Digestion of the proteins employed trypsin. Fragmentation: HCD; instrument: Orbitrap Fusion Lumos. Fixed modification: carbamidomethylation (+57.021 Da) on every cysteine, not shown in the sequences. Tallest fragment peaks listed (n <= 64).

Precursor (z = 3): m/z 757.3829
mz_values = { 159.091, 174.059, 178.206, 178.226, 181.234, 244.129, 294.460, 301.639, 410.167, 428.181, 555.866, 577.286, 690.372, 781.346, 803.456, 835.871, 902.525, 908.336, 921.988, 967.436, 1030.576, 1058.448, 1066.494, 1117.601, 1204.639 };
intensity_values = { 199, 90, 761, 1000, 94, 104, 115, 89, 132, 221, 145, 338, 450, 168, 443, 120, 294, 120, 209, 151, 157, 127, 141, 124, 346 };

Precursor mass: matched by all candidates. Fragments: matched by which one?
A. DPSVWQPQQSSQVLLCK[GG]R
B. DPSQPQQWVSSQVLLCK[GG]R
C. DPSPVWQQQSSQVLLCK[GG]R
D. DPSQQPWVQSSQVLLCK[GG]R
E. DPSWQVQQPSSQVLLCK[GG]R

Which one? B, DPSQPQQWVSSQVLLCK[GG]R. Matches (b and y ions) = 8 for A, 12 for B, 8 for C, 10 for D and 8 for E.

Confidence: firm
Ion assignments: 159.09 immonium W; 410.17 b4-H2O; 428.18 b4; 577.29 y3; 690.37 y4; 781.35 b7; 803.46 y5; 902.53 y6; 921.99 y14++; 967.44 b8; 1030.58 y7; 1066.49 b9; 1117.60 y8; 1204.64 y9